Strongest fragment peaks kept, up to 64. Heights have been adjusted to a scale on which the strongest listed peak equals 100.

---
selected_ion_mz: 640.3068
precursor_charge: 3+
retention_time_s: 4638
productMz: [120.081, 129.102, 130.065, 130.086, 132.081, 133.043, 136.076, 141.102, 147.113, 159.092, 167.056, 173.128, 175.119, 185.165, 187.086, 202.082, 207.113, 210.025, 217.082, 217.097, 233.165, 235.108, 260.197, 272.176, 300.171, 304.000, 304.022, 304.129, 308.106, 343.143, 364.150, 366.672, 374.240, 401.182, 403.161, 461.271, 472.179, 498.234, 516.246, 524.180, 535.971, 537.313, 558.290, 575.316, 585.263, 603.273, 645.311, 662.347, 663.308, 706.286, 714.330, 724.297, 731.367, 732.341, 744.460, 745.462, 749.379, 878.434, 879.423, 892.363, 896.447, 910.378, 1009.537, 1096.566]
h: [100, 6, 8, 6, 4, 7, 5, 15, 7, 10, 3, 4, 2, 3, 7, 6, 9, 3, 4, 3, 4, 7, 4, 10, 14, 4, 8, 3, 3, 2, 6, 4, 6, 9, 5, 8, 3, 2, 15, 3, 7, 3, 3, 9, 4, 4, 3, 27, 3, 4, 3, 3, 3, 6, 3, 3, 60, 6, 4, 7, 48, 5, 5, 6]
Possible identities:
- LWTDFC[Carbamidomethyl]SLFSSNSNLK (prob. 99%)
Mods: carbamidomethylation on C6 | Formula: C86H127N21O27S | Precursor mass error: +2.8 ppm | Intensity explained: 76% | Bonds covered: 13 of 15 | Protein match: NACHT, LRR and PYD domains-containing protein 7 (NLRP7, Q8WX94) | Taxon: Homo sapiens
Fragment ions: 147.113 y1+; 260.197 y2+; 374.240 y3+; 461.271 y4+; 575.316 y5+; 662.347 y6+; 749.379 y7+; 896.447 y8+; 1009.537 y9+; 1096.566 y10+; 300.171 b2+; 516.246 b4+; 663.308 b5+; 910.378 b7+; 129.102 y1-H2O+; 130.086 y1-NH3+; 558.290 y5-NH3+; 731.367 y7-H2O+; 878.434 y8-H2O+; 879.423 y8-NH3+; 498.234 b4-H2O+; 892.363 b7-H2O+; 272.176 a2+; 202.082 SN internal; 207.113 FS-CO internal; 217.082 TD internal; 217.097 FS-H2O internal; 235.108 FS internal; 308.106 FC[Carbamidomethyl] internal; 364.150 TDF internal; 403.161 WTD internal; 524.180 TDFC[Carbamidomethyl] internal; 120.081 imm(F); 133.043 imm(C(cam)); 159.092 imm(W)

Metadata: Taxonomy: Homo sapiens. Recorded for this sample: material: oocyte (single cell); time: germinal vesicle stage; treatment: none (immature). The peptides result from digestion with trypsin. Spectra were acquired by HCD fragmentation; the instrument was Q Exactive HF.